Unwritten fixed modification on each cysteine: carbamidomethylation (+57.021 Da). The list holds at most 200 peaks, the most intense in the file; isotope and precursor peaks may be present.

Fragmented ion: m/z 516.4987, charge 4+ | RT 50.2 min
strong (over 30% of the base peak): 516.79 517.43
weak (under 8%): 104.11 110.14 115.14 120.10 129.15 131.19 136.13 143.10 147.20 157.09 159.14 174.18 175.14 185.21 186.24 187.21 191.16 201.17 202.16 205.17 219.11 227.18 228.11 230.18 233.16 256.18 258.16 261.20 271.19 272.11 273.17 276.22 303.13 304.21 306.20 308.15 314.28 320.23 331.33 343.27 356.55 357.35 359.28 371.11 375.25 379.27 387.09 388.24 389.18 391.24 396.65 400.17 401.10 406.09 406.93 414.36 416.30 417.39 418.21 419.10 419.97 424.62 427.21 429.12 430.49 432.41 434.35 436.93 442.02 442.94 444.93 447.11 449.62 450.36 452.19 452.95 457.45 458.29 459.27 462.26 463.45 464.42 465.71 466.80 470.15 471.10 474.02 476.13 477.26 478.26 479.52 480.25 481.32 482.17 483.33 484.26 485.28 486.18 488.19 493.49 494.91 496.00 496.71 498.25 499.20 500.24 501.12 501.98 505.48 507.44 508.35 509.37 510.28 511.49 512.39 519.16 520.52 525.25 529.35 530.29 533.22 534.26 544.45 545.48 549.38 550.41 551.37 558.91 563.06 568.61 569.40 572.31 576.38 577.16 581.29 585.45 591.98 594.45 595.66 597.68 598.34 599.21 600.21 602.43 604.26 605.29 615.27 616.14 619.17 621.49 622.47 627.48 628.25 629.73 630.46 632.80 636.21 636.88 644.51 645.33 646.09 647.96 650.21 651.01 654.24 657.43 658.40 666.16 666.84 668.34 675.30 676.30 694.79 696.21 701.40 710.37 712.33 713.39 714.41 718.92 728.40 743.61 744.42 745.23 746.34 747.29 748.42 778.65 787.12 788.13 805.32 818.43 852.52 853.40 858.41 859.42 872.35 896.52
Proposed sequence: NSASMSPGHPTHLAAAASAER
Probability: 99%
Alternatives: nothing close
Modifications: none | Elemental formula: C84H135N29O30S | Monoisotopic mass: 2061.9650 Da | Bonds covered: 13 of 20 | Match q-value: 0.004 | Cleavage: one end was not made by the enzyme | Residues the ladder does not order: N1-S2, P7-H12, A19-E20
Identified fragments: 175.14 is y1, 375.25 is y3, 462.26 is y4, 533.22 is y5, 604.26 is y6, 675.30 is y7, 746.34 is y8, 859.42 is y9, 743.61 is y15^2+, 496.00 is y15^3+, 787.12 is y16^2+, 852.52 is y17^2+, 202.16 is b2, 273.17 is b3, 157.09 is y1-H2O, 104.11 is imm(M), 534.26 is y5 isotope, 605.29 is y6 isotope, 676.30 is y7 isotope, 747.29 is y8 isotope

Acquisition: Proteolysis: trypsin. Fragmentation by HCD. Fragment masses are of low resolution, good to about 0.5 m/z.